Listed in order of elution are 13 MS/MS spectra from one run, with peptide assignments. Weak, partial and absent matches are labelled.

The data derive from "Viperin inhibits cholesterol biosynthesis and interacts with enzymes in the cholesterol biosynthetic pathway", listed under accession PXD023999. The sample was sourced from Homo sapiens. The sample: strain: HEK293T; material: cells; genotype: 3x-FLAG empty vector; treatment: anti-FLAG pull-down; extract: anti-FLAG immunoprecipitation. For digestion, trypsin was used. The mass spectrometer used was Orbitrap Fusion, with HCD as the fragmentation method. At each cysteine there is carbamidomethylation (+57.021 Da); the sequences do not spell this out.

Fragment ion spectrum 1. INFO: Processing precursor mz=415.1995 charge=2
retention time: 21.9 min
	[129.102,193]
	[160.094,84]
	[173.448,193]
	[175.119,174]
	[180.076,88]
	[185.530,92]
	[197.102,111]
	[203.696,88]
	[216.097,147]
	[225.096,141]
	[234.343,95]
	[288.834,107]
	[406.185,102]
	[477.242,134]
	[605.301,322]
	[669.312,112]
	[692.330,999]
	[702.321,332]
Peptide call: HSQSSQR (prob. 99%)
Peak labels: 175.119 [y1]; 197.102 [a2]; 216.097 [int(SQ)]; 225.096 [b2]; 477.242 [y4]; 605.301 [y5]; 692.330 [y6]

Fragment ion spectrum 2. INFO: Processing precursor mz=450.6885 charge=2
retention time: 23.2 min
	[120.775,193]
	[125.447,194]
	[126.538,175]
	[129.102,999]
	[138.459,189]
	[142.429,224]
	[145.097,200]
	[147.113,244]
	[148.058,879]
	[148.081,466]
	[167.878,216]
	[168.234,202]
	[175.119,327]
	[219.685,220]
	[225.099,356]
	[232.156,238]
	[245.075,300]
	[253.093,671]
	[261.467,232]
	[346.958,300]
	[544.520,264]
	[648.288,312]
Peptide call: DHEEQDK (prob. 75%)
Peak labels: 129.102 [y1-18]; 147.113 [y1]; 225.099 [a2]; 253.093 [b2]; 648.288 [y5]

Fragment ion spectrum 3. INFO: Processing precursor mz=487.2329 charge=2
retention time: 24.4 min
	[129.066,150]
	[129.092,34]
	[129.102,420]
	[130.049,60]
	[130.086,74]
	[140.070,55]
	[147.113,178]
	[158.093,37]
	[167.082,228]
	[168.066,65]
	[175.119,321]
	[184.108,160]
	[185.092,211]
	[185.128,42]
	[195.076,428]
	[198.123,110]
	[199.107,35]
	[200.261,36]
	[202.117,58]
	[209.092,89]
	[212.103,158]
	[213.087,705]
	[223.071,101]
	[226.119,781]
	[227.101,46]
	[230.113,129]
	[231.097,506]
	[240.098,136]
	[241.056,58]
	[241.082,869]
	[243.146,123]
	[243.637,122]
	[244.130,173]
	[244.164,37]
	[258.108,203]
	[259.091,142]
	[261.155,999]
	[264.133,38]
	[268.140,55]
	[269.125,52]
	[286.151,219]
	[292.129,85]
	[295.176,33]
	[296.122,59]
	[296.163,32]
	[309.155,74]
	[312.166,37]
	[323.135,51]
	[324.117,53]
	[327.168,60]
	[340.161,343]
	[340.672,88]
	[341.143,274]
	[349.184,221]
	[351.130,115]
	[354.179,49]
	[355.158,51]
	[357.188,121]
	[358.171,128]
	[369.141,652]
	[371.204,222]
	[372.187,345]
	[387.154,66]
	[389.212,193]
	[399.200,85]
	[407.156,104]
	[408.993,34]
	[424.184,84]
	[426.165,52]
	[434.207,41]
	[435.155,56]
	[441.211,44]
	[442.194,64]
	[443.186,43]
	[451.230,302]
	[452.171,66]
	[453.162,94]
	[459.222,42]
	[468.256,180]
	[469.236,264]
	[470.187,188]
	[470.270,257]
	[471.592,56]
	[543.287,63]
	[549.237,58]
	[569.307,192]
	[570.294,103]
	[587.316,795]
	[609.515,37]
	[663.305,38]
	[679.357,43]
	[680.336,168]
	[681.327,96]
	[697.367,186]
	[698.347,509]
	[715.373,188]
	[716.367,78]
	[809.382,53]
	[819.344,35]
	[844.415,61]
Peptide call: EEQTPQNK (prob. 99%)
Peak labels: 129.102 [y1-18]; 130.086 [y1-17]; 147.113 [y1]; 198.123 [int(PQ-28)]; 199.107 [int(TP)]; 202.117 [int(QT-28)]; 212.103 [int(QT-18)]; 226.119 [int(PQ)]; 230.113 [int(QT)]; 231.097 [a2]; 240.098 [int(EQ-18)]; 241.082 [b2-18]; 243.146 [y2-18]; 243.637 [y4^2]; 244.130 [y2-17]; 258.108 [int(EQ)]; 259.091 [b2]; 261.155 [y2]; 309.155 [int(QTP-18)]; 327.168 [int(QTP)]; 340.161 [int(PQN)]; 349.184 [y6-18^2]; 369.141 [b3-18]; 371.204 [y3-18]; 372.187 [y3-17]; 387.154 [b3]; 389.212 [y3]; 441.211 [int(TPQN)]; 468.256 [y4-18]; 469.236 [y4-17]; 470.187 [b4-18]; 569.307 [y5-18]; 587.316 [y5]; 697.367 [y6-18]; 698.347 [y6-17]; 715.373 [y6]; 844.415 [y7]

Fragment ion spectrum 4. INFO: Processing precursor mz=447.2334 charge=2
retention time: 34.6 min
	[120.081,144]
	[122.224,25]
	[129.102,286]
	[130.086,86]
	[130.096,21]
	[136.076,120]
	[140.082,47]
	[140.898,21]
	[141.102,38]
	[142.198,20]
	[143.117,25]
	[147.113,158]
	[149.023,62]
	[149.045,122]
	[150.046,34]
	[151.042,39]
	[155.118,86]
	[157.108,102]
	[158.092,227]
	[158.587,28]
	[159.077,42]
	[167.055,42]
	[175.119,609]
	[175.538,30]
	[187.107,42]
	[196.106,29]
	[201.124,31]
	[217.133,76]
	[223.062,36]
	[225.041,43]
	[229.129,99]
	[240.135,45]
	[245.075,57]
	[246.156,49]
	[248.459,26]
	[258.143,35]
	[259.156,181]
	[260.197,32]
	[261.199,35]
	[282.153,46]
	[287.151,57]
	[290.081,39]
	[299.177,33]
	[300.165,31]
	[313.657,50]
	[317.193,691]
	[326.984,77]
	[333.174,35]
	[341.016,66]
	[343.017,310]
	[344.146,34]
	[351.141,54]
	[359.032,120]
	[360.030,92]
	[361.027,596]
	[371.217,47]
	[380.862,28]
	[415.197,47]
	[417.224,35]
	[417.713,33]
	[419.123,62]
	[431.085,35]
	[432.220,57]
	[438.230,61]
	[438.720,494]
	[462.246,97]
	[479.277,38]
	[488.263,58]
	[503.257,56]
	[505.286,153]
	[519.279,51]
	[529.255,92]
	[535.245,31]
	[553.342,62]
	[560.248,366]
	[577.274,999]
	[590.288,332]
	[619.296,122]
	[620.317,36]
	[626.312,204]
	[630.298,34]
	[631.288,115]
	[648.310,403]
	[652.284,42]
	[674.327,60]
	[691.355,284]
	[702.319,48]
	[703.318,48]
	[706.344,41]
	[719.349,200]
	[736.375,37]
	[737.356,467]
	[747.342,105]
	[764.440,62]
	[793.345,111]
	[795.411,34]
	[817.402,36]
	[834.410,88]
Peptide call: RFSADAAR (prob. 99%)
Peak labels: 120.081 [imm(F)]; 157.108 [y1-18]; 158.092 [y1-17]; 159.077 [int(SA)]; 175.119 [y1]; 229.129 [y2-17]; 246.156 [y2]; 287.151 [b2-17]; 300.165 [y3-17]; 317.193 [y3]; 415.197 [y4-17]; 432.220 [y4]; 438.230 [p-18^2]; 438.720 [p-17^2]; 462.246 [b4]; 503.257 [y5]; 560.248 [b5-17]; 577.274 [b5]; 590.288 [y6]; 620.317 [a6]; 630.298 [b6-18]; 631.288 [b6-17]; 648.310 [b6]; 691.355 [a7]; 702.319 [b7-17]; 719.349 [b7]; 737.356 [y7]

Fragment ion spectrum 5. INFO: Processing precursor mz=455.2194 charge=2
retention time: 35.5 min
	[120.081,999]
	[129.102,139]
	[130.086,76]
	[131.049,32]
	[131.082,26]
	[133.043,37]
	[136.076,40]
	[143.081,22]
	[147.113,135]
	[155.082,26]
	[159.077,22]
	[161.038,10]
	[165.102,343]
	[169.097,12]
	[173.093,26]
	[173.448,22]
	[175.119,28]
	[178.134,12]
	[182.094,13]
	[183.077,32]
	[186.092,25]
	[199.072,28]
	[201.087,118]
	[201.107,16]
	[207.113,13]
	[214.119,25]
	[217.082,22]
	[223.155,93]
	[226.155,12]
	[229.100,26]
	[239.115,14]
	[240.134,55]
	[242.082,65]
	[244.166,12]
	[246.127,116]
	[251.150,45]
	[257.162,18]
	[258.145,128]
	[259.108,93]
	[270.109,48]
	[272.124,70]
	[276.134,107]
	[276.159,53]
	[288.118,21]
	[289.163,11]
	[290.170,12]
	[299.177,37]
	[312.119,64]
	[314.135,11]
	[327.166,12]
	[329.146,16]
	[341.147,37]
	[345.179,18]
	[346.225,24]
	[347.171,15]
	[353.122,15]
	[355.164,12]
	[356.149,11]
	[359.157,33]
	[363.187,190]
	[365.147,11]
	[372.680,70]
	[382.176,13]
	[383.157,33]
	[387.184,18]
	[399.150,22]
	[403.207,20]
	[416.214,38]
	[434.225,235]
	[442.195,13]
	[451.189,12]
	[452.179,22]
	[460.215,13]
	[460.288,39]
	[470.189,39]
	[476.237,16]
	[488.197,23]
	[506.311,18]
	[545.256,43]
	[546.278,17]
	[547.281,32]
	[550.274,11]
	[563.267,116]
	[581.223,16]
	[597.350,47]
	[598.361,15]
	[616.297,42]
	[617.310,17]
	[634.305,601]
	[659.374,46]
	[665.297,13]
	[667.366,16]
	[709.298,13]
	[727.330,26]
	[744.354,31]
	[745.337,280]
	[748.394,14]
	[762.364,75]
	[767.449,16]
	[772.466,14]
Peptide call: FQAEASEK (prob. 99%)
Peak labels: 120.081 [imm(F)]; 129.102 [y1-18]; 130.086 [y1-17]; 131.082 [int(AS-28)]; 147.113 [y1]; 159.077 [int(AS)]; 173.093 [int(AE-28)]; 183.077 [int(AE-18)]; 199.072 [int(SE-18)]; 201.087 [int(AE)]; 217.082 [int(SE)]; 258.145 [y2-18]; 259.108 [b2-17]; 270.109 [int(EAS-18)]; 272.124 [int(AEA)]; 276.134 [b2]; 276.159 [y2]; 288.118 [int(EAS)]; 329.146 [int(QAE)]; 345.179 [y3-18]; 347.171 [b3]; 359.157 [int(AEAS)]; 363.187 [y3]; 372.680 [y7-18^2]; 416.214 [y4-18]; 434.225 [y4]; 545.256 [y5-18]; 563.267 [y5]; 616.297 [y6-18]; 634.305 [y6]; 744.354 [y7-18]; 745.337 [y7-17]; 762.364 [y7]

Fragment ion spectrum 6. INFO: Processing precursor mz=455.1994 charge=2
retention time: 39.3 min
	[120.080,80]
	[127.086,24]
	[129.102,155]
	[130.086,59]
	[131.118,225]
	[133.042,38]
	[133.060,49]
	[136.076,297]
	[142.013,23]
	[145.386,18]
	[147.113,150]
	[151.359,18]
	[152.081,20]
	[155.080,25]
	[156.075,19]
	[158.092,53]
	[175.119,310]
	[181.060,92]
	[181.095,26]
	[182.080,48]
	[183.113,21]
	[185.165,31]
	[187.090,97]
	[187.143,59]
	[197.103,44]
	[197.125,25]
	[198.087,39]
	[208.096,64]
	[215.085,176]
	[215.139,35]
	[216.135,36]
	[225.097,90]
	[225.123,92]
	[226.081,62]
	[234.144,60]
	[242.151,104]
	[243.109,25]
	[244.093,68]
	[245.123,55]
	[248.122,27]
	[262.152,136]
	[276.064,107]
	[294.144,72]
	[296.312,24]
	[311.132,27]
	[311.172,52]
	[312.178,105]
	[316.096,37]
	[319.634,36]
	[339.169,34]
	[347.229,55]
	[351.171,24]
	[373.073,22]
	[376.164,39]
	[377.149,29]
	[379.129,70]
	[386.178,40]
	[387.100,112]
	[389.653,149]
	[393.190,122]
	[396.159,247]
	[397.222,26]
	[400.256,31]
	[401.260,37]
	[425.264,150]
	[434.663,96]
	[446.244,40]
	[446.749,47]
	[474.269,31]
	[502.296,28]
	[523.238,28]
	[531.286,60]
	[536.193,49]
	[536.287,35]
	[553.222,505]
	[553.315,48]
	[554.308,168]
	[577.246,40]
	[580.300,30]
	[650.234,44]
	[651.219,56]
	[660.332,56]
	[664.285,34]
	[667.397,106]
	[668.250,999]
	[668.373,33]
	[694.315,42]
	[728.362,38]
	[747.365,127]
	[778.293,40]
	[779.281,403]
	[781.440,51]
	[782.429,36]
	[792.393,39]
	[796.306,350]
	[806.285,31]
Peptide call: LQDCMSR (prob. 99%)
Peak labels: 133.042 [imm(C(cam))]; 158.092 [y1-17]; 175.119 [y1]; 225.123 [b2-17]; 242.151 [b2]; 244.093 [int(QD)]; 245.123 [y2-17]; 262.152 [y2]; 276.064 [int(DC)]; 339.169 [b3-18]; 376.164 [y3-17]; 389.653 [y6-18^2]; 393.190 [y3]; 536.193 [y4-17]; 553.222 [y4]; 650.234 [y5-18]; 651.219 [y5-17]; 668.250 [y5]; 778.293 [y6-18]; 779.281 [y6-17]; 796.306 [y6]

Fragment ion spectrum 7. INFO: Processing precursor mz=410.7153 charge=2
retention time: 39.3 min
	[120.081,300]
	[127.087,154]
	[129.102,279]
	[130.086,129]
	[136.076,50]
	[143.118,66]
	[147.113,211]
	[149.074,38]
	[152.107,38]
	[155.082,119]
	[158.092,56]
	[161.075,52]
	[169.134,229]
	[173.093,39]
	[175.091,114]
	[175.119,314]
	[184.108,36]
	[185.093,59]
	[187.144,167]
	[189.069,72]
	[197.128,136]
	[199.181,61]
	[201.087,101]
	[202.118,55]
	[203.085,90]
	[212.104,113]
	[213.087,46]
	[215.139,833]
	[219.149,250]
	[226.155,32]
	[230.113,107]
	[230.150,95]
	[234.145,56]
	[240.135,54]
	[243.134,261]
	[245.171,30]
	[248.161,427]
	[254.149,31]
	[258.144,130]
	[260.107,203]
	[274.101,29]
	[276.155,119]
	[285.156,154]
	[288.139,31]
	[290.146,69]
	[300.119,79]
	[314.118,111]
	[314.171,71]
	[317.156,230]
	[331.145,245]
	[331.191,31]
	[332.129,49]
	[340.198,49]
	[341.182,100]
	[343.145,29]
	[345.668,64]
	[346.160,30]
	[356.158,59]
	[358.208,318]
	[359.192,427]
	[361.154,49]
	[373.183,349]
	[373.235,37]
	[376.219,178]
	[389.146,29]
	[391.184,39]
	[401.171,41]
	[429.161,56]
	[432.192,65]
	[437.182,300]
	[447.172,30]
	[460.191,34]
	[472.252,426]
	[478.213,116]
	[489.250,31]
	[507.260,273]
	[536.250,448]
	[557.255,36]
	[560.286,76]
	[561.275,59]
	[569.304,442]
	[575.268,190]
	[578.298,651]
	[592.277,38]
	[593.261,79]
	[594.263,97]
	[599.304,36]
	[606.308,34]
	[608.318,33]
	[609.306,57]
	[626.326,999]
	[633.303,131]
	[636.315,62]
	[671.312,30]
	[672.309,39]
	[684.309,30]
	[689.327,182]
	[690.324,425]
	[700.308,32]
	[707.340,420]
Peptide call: LEAMQTK (prob. 99%)
Peak labels: 129.102 [y1-18]; 130.086 [y1-17]; 147.113 [y1]; 215.139 [a2]; 230.150 [y2-18]; 243.134 [b2]; 248.161 [y2]; 314.118 [int(EAM-18)]; 314.171 [b3]; 331.145 [int(AMQ)]; 332.129 [int(EAM)]; 343.145 [int(MQT-18)]; 358.208 [y3-18]; 359.192 [y3-17]; 361.154 [int(MQT)]; 376.219 [y3]; 432.192 [int(AMQT)]; 489.250 [y4-18]; 507.260 [y4]; 560.286 [y5-18]; 561.275 [y5-17]; 578.298 [y5]; 689.327 [y6-18]; 707.340 [y6]

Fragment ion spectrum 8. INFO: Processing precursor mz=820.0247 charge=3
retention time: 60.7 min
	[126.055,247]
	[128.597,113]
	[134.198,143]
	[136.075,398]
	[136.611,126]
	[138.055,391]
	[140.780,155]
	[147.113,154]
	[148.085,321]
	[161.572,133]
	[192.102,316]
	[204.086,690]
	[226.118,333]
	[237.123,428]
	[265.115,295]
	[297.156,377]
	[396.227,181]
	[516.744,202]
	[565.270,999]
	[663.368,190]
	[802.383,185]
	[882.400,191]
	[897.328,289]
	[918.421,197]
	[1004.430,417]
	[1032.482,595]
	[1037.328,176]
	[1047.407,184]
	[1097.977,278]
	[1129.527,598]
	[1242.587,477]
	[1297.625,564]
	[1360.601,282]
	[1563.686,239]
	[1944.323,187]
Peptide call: YTGEEDGAGGHSPAPPQTEECLR (prob. 90%)
Peak labels: 136.075 [imm(Y)]; 226.118 [int(PQ)]; 237.123 [a2]; 265.115 [b2]; 516.744 [y8^2]; 565.270 [y9^2]; 882.400 [y17^2]; 1004.430 [y19^2]; 1032.482 [y8]; 1129.527 [y9]; 1297.625 [y11]

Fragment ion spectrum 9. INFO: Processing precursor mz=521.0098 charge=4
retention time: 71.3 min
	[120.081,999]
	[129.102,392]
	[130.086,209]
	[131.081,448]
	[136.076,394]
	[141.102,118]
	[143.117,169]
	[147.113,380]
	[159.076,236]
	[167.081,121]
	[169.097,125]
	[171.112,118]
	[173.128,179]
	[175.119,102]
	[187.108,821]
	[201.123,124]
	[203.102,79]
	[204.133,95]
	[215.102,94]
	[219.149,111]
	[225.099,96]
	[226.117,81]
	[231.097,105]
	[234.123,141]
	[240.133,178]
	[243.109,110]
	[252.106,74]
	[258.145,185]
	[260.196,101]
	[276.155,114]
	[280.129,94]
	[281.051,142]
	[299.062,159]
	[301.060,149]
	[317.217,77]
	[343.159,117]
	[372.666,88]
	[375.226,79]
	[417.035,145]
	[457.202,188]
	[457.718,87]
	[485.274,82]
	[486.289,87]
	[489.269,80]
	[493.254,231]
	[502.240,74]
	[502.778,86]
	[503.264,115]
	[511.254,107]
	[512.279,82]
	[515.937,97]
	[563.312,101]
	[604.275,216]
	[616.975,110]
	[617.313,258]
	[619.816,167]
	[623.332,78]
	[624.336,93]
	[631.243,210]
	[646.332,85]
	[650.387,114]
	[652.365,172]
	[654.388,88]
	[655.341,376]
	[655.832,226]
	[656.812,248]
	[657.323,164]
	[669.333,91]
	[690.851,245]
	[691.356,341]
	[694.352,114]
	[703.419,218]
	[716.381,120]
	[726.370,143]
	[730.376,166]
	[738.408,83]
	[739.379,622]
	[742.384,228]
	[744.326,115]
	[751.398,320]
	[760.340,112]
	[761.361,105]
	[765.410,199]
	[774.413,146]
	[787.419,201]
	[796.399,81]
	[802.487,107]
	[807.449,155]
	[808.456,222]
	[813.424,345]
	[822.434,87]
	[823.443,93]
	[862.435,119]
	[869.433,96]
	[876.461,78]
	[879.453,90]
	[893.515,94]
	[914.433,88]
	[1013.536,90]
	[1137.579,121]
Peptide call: DVQNFPAATDEKDKFVEK (prob. 99%)
Peak labels: 120.081 [imm(F)]; 129.102 [y1-18]; 130.086 [y1-17]; 147.113 [y1]; 187.108 [a2]; 215.102 [b2]; 240.133 [int(PAA)]; 258.145 [y2-18]; 276.155 [y2]; 343.159 [b3]; 375.226 [y3]; 457.202 [b4]; 493.254 [y13^3]; 502.778 [y8-18^2]; 503.264 [y8-17^2]; 604.275 [b5]; 619.816 [y10^2]; 646.332 [y11-18^2]; 650.387 [y5]; 655.341 [y11^2]; 690.851 [y12^2]; 691.356 [y12^2 iso1]; 730.376 [y13-18^2]; 739.379 [y13^2]; 765.410 [y6]; 893.515 [y7]; 1137.579 [y9]
Probable second peptide in the scan: SAVADKHELLSLASSNHLGK [z=4] - 159.076 [b2]; 204.133 [y2]; 317.217 [y3]; 742.384 [y7]; 813.424 [y8]; 1013.536 [y10]

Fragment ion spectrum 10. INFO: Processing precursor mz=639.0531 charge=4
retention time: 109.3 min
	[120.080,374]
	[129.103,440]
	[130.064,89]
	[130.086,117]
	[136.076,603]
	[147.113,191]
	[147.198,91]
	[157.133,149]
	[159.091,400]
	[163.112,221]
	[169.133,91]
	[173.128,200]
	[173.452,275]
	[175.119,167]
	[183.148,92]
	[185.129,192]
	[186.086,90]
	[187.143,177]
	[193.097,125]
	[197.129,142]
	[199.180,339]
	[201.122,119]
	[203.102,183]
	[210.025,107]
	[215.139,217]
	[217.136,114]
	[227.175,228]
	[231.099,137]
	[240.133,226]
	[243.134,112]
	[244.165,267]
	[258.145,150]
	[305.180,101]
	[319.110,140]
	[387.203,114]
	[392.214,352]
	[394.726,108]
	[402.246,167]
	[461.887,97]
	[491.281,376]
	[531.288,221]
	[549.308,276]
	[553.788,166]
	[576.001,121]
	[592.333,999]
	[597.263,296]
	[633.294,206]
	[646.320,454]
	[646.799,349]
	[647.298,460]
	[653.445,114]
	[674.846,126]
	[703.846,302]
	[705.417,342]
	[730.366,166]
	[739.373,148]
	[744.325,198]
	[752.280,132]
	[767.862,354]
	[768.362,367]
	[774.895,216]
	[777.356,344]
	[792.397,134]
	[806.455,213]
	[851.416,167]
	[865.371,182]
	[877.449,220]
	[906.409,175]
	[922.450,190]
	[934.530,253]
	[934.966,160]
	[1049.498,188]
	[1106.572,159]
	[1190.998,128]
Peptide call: EQRDPTVHDDVLELEMDELNR (prob. 90%)
Peak labels: 175.119 [y1]; 402.246 [y3]; 531.288 [y4]; 597.263 [b10^2]; 646.320 [y5]; 646.799 [b11^2]; 647.298 [b11^2 iso1]; 767.862 [b13^2]; 768.362 [b13^2 iso1]; 777.356 [y6]

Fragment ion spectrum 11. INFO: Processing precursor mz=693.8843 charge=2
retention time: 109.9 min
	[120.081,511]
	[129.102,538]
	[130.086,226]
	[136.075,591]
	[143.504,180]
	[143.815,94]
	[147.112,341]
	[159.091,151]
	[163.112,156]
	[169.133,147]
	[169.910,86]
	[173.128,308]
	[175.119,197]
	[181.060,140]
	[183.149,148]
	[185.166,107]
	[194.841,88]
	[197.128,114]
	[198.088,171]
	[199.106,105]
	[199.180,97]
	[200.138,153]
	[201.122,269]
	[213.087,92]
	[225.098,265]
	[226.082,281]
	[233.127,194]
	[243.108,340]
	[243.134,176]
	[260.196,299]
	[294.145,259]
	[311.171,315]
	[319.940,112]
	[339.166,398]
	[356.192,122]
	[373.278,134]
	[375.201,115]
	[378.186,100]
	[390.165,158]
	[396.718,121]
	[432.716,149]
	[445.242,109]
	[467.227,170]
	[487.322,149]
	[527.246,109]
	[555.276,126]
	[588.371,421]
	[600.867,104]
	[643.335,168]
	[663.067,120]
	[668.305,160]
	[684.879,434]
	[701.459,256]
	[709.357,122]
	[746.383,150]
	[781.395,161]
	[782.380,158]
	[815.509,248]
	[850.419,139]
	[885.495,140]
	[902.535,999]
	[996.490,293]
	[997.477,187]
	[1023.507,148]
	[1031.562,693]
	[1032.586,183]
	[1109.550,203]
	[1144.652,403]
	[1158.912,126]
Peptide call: QNLESNLTNLIK (prob. 99%)
Peak labels: 129.102 [y1-18]; 130.086 [y1-17]; 147.112 [y1]; 225.098 [b2-18]; 226.082 [b2-17]; 243.108 [b2]; 243.134 [int(LE)]; 260.196 [y2]; 339.166 [b3-17]; 356.192 [b3]; 373.278 [y3]; 467.227 [b4-18]; 487.322 [y4]; 588.371 [y5]; 668.305 [b6-18]; 684.879 [p-18^2]; 701.459 [y6]; 815.509 [y7]; 885.495 [y8-17]; 902.535 [y8]; 1031.562 [y9]; 1109.550 [b10-18]; 1144.652 [y10]

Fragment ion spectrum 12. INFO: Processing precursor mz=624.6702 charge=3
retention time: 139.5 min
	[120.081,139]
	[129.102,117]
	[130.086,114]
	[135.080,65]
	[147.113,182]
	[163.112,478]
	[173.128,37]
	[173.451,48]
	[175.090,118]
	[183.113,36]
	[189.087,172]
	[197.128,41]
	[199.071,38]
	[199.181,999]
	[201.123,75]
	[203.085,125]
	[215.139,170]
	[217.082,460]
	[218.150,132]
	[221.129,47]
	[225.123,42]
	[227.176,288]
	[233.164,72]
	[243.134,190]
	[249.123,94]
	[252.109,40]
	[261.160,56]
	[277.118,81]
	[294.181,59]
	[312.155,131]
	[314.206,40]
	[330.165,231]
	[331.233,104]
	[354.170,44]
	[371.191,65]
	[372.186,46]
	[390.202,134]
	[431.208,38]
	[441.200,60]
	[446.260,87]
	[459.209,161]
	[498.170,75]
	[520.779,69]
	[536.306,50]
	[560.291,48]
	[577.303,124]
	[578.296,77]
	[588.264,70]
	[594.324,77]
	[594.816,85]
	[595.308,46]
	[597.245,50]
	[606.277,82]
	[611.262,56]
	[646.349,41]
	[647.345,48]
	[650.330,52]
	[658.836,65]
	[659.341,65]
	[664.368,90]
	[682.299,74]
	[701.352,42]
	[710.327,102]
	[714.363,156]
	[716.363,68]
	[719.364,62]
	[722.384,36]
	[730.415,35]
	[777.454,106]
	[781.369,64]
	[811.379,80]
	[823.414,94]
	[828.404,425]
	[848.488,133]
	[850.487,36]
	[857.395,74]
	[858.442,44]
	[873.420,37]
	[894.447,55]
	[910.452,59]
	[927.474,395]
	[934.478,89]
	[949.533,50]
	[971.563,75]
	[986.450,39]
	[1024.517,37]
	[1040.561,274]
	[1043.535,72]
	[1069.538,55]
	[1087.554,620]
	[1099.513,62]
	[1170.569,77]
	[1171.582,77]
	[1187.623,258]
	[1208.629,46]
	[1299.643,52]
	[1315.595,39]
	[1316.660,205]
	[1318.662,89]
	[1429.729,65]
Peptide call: LLSEIEFLVNHMDLAK (prob. 99%)
Peak labels: 120.081 [imm(F)]; 129.102 [y1-18]; 130.086 [y1-17]; 147.113 [y1]; 189.087 [int(SE-28)]; 199.071 [int(SE-18)]; 199.181 [a2]; 201.123 [y2-17]; 215.139 [int(EI-28)]; 217.082 [int(SE)]; 218.150 [y2]; 225.123 [int(EI-18)]; 227.176 [b2]; 233.164 [int(FL-28)]; 243.134 [int(EI)]; 249.123 [int(EF-28)]; 252.109 [int(NH)]; 261.160 [int(FL)]; 277.118 [int(EF)]; 312.155 [int(LSE-18)]; 314.206 [b3]; 330.165 [int(LSE)]; 331.233 [y3]; 390.202 [int(IEF)]; 446.260 [y4]; 459.209 [int(SEIE)]; 520.779 [y9^2]; 577.303 [y5]; 594.324 [y10^2]; 650.330 [y11-17^2]; 658.836 [y11^2]; 659.341 [y11^2 iso1]; 714.363 [y6]; 811.379 [y7-17]; 823.414 [y14^2]; 828.404 [y7]; 910.452 [y8-17]; 927.474 [y8]; 1040.561 [y9]; 1187.623 [y10]; 1299.643 [y11-17]; 1316.660 [y11]; 1429.729 [y12]

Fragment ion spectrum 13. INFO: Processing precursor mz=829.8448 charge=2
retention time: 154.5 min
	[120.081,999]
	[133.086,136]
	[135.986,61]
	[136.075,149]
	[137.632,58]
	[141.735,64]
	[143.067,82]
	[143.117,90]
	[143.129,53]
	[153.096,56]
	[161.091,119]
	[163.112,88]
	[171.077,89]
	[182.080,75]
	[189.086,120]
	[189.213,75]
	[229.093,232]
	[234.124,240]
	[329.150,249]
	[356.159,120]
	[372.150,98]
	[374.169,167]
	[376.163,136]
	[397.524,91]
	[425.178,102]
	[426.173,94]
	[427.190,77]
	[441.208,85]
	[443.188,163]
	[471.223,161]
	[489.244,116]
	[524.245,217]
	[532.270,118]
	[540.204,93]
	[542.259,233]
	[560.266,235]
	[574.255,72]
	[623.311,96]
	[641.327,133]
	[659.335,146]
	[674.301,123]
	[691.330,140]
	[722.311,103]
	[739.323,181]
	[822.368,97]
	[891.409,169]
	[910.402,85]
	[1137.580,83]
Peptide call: MELM(+15.99)FAEWEDGER (prob. 55%)
Peak labels: 120.081 [imm(F)]; 356.159 [b3-18]; 374.169 [b3]; 739.323 [b6]